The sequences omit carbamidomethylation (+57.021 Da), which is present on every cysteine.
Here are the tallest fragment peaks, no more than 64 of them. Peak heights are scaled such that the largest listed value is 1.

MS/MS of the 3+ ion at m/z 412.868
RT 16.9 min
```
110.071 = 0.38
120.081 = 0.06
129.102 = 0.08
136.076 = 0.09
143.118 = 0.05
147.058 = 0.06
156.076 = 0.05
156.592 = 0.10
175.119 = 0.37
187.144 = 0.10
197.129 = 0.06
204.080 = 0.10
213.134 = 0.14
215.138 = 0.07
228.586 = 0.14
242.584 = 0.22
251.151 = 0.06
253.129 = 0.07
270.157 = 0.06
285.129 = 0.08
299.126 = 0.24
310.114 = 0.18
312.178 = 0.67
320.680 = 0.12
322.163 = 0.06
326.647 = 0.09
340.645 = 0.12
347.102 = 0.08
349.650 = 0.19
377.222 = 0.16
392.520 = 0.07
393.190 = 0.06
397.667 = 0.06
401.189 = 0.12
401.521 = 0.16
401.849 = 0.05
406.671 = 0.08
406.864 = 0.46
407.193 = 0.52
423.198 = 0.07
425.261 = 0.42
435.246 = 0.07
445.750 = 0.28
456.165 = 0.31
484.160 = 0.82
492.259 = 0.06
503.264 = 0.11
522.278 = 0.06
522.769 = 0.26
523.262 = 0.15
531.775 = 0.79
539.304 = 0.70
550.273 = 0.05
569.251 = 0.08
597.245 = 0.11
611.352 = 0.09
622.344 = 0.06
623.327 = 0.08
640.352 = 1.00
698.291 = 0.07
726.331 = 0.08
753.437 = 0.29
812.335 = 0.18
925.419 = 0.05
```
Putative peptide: (carb)-MGDHLTNLHR, 0.99
Modifications: carbamylation on the N-terminus
Calculated mass: 1235.5829 Da
Stretches of unproven order: none
Peaks accounted for: y_1 = 175.119; y_2 = 312.178; y_2++ = 156.592; y_3 = 425.261; y_3++ = 213.134; y_4 = 539.304; y_4++ = 270.157; y_5 = 640.352; y_5++ = 320.680; y_6 = 753.437; y_6++ = 377.222; y_7++ = 445.750; y_8++ = 503.264; y_9++ = 531.775; b_3 = 347.102; b_4 = 484.160; b_4++ = 242.584; b_5 = 597.245; b_5++ = 299.126; b_6 = 698.291; b_6++ = 349.650; b_7 = 812.335; b_7++ = 406.671; b_8 = 925.419; y_4-NH3 = 522.278; y_5-H2O = 622.344; y_5-NH3 = 623.327; y_9-H2O++ = 522.769; y_9-NH3++ = 523.262; b_6-H2O++ = 340.645; b_7-H2O++ = 397.667; a_1 = 147.058; a_2 = 204.080; a_4 = 456.165; a_5 = 569.251; prec-H2O+++ = 406.864; prec-NH3+++ = 407.193; int. LT-CO = 187.144; int. LT-H2O = 197.129; int. LT = 215.138; int. HL = 251.151; int. GDH = 310.114; int. GDHL = 423.198; immonium H = 110.071

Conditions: The specimen is from Homo sapiens. Conditions of this sample: clinical group: histologically normal; time: adult; material: liver; extract: SDS-PAGE gel protein fractionation; method: gel fractionation, LTQ Orbitrap Velos; fraction: 06. The enzyme used for digestion was trypsin. Tandem mass spectra were obtained by HCD.